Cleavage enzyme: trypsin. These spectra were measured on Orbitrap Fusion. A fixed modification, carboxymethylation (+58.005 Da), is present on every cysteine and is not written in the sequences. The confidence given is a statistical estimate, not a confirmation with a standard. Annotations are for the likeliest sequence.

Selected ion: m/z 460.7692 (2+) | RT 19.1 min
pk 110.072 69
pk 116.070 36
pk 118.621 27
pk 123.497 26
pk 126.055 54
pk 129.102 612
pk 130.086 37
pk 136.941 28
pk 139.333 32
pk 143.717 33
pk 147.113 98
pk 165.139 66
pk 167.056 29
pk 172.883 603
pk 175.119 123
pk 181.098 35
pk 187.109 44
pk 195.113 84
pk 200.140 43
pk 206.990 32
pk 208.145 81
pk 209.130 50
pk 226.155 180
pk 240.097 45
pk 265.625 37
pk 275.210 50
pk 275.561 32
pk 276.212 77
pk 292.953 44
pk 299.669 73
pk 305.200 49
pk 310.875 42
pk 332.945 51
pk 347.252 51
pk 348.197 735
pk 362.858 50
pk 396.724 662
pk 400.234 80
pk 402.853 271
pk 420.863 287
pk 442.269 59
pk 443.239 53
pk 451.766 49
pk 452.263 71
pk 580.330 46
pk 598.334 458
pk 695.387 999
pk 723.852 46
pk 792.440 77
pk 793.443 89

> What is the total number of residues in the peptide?
Peptide length = 8 residues.

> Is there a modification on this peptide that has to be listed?
No, there is none to report.

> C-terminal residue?
The residue is arginine (R).

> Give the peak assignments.
175.119 y1 +R, 400.234 y3 +PQ, 598.334 y5 +PT, 299.669 y5(2+), 695.387 y6 +P, 348.197 y6(2+), 792.440 y7 +P, 396.724 y7(2+), 226.155 b2 +KP, 208.145 b2-H2O, 209.130 b2-NH3, 305.200 b3-H2O, 451.766 precursor-H2O(2+), 452.263 precursor-NH3(2+), 195.113 internal PP

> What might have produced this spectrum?
KPPPTPQR (0.99)

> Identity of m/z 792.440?
The ion y7 accounts for m/z 792.440: the last 7 residues (PPPTPQR), charge 1+.

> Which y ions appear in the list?
y1, y3, y5, y6 and y7.